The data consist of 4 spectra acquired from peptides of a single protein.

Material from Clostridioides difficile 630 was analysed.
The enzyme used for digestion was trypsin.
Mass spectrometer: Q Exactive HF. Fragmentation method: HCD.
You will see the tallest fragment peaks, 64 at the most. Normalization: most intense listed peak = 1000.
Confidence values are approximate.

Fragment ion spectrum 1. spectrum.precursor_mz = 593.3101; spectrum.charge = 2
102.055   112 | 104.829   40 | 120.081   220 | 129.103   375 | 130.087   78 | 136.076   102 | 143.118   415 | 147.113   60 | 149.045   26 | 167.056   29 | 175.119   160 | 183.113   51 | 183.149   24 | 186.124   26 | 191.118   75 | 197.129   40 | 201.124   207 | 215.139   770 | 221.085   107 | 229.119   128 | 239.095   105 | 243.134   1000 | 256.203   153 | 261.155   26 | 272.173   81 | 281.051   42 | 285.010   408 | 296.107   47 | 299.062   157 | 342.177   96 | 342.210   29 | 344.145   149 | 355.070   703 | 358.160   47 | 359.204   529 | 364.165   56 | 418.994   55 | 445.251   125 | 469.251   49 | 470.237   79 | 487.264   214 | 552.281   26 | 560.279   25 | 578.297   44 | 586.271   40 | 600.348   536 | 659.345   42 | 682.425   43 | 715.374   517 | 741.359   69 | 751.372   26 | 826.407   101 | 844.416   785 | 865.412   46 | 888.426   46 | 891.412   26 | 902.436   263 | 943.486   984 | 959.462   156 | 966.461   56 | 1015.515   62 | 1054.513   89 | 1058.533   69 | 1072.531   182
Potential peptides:
1) LEVEDIQPSR (almost certain, 99%)
Peak identities:
102.055   112 <imm. E> | 104.829   40 <unassigned> | 120.081   220 <unassigned> | 129.103   375 <unassigned> | 130.087   78 <unassigned> | 136.076   102 <unassigned> | 143.118   415 <unassigned> | 147.113   60 <unassigned> | 149.045   26 <unassigned> | 167.056   29 <unassigned> | 175.119   160 <y1> | 183.113   51 <unassigned> | 183.149   24 <unassigned> | 186.124   26 <unassigned> | 191.118   75 <unassigned> | 197.129   40 <unassigned> | 201.124   207 <internal EV-CO> | 215.139   770 <a2> | 221.085   107 <unassigned> | 229.119   128 <internal EV> | 239.095   105 <unassigned> | 243.134   1000 <b2> | 256.203   153 <unassigned> | 261.155   26 <unassigned> | 272.173   81 <unassigned> | 281.051   42 <unassigned> | 285.010   408 <unassigned> | 296.107   47 <unassigned> | 299.062   157 <unassigned> | 342.177   96 <y3-NH3> | 342.210   29 <unassigned> | 344.145   149 <internal VED> | 355.070   703 <unassigned> | 358.160   47 <internal EVE> | 359.204   529 <y3> | 364.165   56 <unassigned> | 418.994   55 <unassigned> | 445.251   125 <unassigned> | 469.251   49 <y4-H2O> | 470.237   79 <y4-NH3> | 487.264   214 <y4> | 552.281   26 <unassigned> | 560.279   25 <unassigned> | 578.297   44 <unassigned> | 586.271   40 <b5> | 600.348   536 <y5> | 659.345   42 <unassigned> | 682.425   43 <unassigned> | 715.374   517 <y6> | 741.359   69 <unassigned> | 751.372   26 <unassigned> | 826.407   101 <y7-H2O> | 844.416   785 <y7> | 865.412   46 <unassigned> | 888.426   46 <unassigned> | 891.412   26 <unassigned> | 902.436   263 <unassigned> | 943.486   984 <y8> | 959.462   156 <unassigned> | 966.461   56 <unassigned> | 1015.515   62 <unassigned> | 1054.513   89 <y9-H2O> | 1058.533   69 <unassigned> | 1072.531   182 <y9>

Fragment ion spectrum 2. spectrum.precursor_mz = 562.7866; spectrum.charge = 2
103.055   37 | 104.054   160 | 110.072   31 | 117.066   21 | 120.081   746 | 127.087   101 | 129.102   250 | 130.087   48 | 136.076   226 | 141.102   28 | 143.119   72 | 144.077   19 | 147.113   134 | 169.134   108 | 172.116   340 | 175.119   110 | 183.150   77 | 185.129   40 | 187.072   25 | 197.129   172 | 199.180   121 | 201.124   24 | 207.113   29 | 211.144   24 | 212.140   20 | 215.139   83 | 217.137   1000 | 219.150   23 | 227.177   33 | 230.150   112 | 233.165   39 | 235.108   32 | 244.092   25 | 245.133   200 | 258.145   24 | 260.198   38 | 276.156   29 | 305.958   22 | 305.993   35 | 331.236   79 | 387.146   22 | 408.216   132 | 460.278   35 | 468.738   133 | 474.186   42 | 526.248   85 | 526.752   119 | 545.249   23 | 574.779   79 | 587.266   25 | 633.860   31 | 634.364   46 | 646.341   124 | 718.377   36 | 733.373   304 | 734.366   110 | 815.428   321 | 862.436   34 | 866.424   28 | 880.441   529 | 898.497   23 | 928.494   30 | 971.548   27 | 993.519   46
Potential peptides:
1) MLFSGEEALK (almost certain, 99%)
Peak identities:
103.055   37 <unassigned> | 104.054   160 <imm. M> | 110.072   31 <unassigned> | 117.066   21 <unassigned> | 120.081   746 <imm. F> | 127.087   101 <unassigned> | 129.102   250 <y1-H2O> | 130.087   48 <y1-NH3> | 136.076   226 <unassigned> | 141.102   28 <unassigned> | 143.119   72 <unassigned> | 144.077   19 <unassigned> | 147.113   134 <y1> | 169.134   108 <unassigned> | 172.116   340 <unassigned> | 175.119   110 <unassigned> | 183.150   77 <unassigned> | 185.129   40 <internal AL> | 187.072   25 <internal GE> | 197.129   172 <unassigned> | 199.180   121 <unassigned> | 201.124   24 <unassigned> | 207.113   29 <internal FS-CO> | 211.144   24 <unassigned> | 212.140   20 <unassigned> | 215.139   83 <unassigned> | 217.137   1000 <a2> | 219.150   23 <unassigned> | 227.177   33 <unassigned> | 230.150   112 <unassigned> | 233.165   39 <unassigned> | 235.108   32 <internal FS> | 244.092   25 <unassigned> | 245.133   200 <b2> | 258.145   24 <unassigned> | 260.198   38 <y2> | 276.156   29 <unassigned> | 305.958   22 <unassigned> | 305.993   35 <unassigned> | 331.236   79 <y3> | 387.146   22 <unassigned> | 408.216   132 <unassigned> | 460.278   35 <y4> | 468.738   133 <unassigned> | 474.186   42 <unassigned> | 526.248   85 <unassigned> | 526.752   119 <unassigned> | 545.249   23 <unassigned> | 574.779   79 <unassigned> | 587.266   25 <unassigned> | 633.860   31 <unassigned> | 634.364   46 <unassigned> | 646.341   124 <y6> | 718.377   36 <unassigned> | 733.373   304 <y7> | 734.366   110 <unassigned> | 815.428   321 <unassigned> | 862.436   34 <y8-H2O> | 866.424   28 <unassigned> | 880.441   529 <y8> | 898.497   23 <unassigned> | 928.494   30 <unassigned> | 971.548   27 <unassigned> | 993.519   46 <y9>

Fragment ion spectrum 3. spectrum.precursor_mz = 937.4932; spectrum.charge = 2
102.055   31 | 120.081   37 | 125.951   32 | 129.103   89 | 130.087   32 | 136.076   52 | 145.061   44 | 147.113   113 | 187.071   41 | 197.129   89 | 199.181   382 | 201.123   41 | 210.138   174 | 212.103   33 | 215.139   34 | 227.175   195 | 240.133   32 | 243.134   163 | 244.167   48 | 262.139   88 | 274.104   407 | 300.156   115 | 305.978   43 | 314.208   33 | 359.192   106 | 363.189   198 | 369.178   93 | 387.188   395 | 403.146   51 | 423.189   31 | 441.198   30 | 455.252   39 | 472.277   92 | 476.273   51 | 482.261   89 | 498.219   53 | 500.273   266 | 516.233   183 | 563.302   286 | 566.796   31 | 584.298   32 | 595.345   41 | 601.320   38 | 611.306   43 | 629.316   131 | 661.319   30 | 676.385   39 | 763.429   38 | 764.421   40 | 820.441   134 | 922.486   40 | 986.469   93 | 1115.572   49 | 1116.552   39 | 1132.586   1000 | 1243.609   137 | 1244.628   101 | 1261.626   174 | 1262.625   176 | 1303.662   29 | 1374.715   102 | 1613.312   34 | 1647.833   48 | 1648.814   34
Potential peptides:
1) ILSGEIEPNTGSISITDK (almost certain, 99%)
Peak identities:
102.055   31 <imm. E> | 120.081   37 <unassigned> | 125.951   32 <unassigned> | 129.103   89 <y1-H2O> | 130.087   32 <y1-NH3> | 136.076   52 <unassigned> | 145.061   44 <internal SG> | 147.113   113 <y1> | 187.071   41 <internal GE> | 197.129   89 <internal IT-H2O> | 199.181   382 <a2> | 201.123   41 <internal LS> | 210.138   174 <unassigned> | 212.103   33 <internal PN> | 215.139   34 <internal IT> | 227.175   195 <b2> | 240.133   32 <unassigned> | 243.134   163 <internal EI> | 244.167   48 <unassigned> | 262.139   88 <y2> | 274.104   407 <internal SGE> | 300.156   115 <internal GEI> | 305.978   43 <unassigned> | 314.208   33 <b3> | 359.192   106 <internal TGSI> | 363.189   198 <y3> | 369.178   93 <unassigned> | 387.188   395 <internal LSGE> | 403.146   51 <unassigned> | 423.189   31 <unassigned> | 441.198   30 <unassigned> | 455.252   39 <unassigned> | 472.277   92 <a5> | 476.273   51 <y4> | 482.261   89 <b5-H2O> | 498.219   53 <unassigned> | 500.273   266 <b5> | 516.233   183 <unassigned> | 563.302   286 <y5> | 566.796   31 <y11++> | 584.298   32 <unassigned> | 595.345   41 <b6-H2O> | 601.320   38 <unassigned> | 611.306   43 <unassigned> | 629.316   131 <unassigned> | 661.319   30 <unassigned> | 676.385   39 <y6> | 763.429   38 <y7> | 764.421   40 <unassigned> | 820.441   134 <y8> | 922.486   40 <unassigned> | 986.469   93 <unassigned> | 1115.572   49 <y11-NH3> | 1116.552   39 <unassigned> | 1132.586   1000 <y11> | 1243.609   137 <y12-H2O> | 1244.628   101 <unassigned> | 1261.626   174 <y12> | 1262.625   176 <y12 isotope> | 1303.662   29 <unassigned> | 1374.715   102 <y13> | 1613.312   34 <unassigned> | 1647.833   48 <unassigned> | 1648.814   34 <unassigned>

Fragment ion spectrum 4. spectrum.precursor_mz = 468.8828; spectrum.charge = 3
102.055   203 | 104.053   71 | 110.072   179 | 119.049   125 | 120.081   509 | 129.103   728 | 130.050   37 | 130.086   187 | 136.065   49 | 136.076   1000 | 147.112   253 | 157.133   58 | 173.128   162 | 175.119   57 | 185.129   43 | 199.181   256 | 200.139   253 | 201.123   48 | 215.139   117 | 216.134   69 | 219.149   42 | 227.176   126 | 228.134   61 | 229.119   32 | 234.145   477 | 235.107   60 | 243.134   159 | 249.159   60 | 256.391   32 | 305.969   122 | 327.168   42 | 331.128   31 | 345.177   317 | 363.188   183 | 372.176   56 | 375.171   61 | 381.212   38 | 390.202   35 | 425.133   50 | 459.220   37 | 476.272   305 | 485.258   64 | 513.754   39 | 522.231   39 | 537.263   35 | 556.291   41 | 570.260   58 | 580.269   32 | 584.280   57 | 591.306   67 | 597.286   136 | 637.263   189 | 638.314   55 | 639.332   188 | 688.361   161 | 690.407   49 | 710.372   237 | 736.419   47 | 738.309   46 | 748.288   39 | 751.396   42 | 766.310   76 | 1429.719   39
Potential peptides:
1) KMDFDEYLESK (almost certain, 99%)
Peak identities:
102.055   203 <imm. E> | 104.053   71 <imm. M> | 110.072   179 <unassigned> | 119.049   125 <unassigned> | 120.081   509 <imm. F> | 129.103   728 <y1-H2O> | 130.050   37 <unassigned> | 130.086   187 <y1-NH3> | 136.065   49 <unassigned> | 136.076   1000 <imm. Y> | 147.112   253 <y1> | 157.133   58 <unassigned> | 173.128   162 <unassigned> | 175.119   57 <unassigned> | 185.129   43 <unassigned> | 199.181   256 <unassigned> | 200.139   253 <unassigned> | 201.123   48 <unassigned> | 215.139   117 <internal LE-CO> | 216.134   69 <y2-H2O> | 219.149   42 <unassigned> | 227.176   126 <unassigned> | 228.134   61 <unassigned> | 229.119   32 <unassigned> | 234.145   477 <y2> | 235.107   60 <unassigned> | 243.134   159 <internal LE> | 249.159   60 <unassigned> | 256.391   32 <unassigned> | 305.969   122 <unassigned> | 327.168   42 <unassigned> | 331.128   31 <unassigned> | 345.177   317 <y3-H2O> | 363.188   183 <y3> | 372.176   56 <unassigned> | 375.171   61 <b3> | 381.212   38 <unassigned> | 390.202   35 <unassigned> | 425.133   50 <unassigned> | 459.220   37 <unassigned> | 476.272   305 <y4> | 485.258   64 <unassigned> | 513.754   39 <unassigned> | 522.231   39 <b4> | 537.263   35 <unassigned> | 556.291   41 <unassigned> | 570.260   58 <unassigned> | 580.269   32 <unassigned> | 584.280   57 <unassigned> | 591.306   67 <unassigned> | 597.286   136 <unassigned> | 637.263   189 <b5> | 638.314   55 <unassigned> | 639.332   188 <y5> | 688.361   161 <unassigned> | 690.407   49 <unassigned> | 710.372   237 <unassigned> | 736.419   47 <unassigned> | 738.309   46 <a6> | 748.288   39 <b6-H2O> | 751.396   42 <unassigned> | 766.310   76 <b6> | 1429.719   39 <unassigned>

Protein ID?
ABC-type transport system, ATP-binding protein (CD630_20680, Q188D7).

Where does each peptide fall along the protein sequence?
ILSGEIEPNTGSISITDK (46-63), LEVEDIQPSR (293-302), MLFSGEEALK (425-434), KMDFDEYLESK (517-527).

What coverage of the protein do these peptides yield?
Sequence coverage: 49/541 residues, 9%.